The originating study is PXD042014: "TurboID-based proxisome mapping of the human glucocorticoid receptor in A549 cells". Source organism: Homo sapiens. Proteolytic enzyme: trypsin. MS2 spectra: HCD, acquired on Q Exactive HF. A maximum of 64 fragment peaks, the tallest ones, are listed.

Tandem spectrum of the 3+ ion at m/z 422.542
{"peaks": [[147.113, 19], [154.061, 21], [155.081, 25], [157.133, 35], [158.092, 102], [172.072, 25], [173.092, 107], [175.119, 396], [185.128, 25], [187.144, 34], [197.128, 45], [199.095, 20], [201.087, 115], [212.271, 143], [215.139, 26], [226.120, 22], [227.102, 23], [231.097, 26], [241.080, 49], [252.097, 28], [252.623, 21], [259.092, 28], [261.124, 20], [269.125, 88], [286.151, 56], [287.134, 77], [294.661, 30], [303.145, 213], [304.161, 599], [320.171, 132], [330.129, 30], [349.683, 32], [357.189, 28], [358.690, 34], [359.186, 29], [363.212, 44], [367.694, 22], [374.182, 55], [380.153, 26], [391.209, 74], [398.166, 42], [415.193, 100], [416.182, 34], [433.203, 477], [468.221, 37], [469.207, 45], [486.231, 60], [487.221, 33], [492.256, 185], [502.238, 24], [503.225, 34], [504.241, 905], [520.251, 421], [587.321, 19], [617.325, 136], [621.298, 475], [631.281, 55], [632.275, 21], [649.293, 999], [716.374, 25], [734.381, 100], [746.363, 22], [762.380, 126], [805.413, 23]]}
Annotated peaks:
175.119 → y1
520.251 → y4
649.293 → y5
762.380 → y6
504.241 → b4
617.325 → b5
746.363 → b6
158.092 → y1-NH3
502.238 → y4-H2O
503.225 → y4-NH3
631.281 → y5-H2O
632.275 → y5-NH3
486.231 → b4-H2O
487.221 → b4-NH3
215.139 → a2
231.097 → ET internal
ID: LEFNLETM(+15.99)PR
Confidence in the match: 40%
Also possible: none close
Observed mass: 1264.604 Da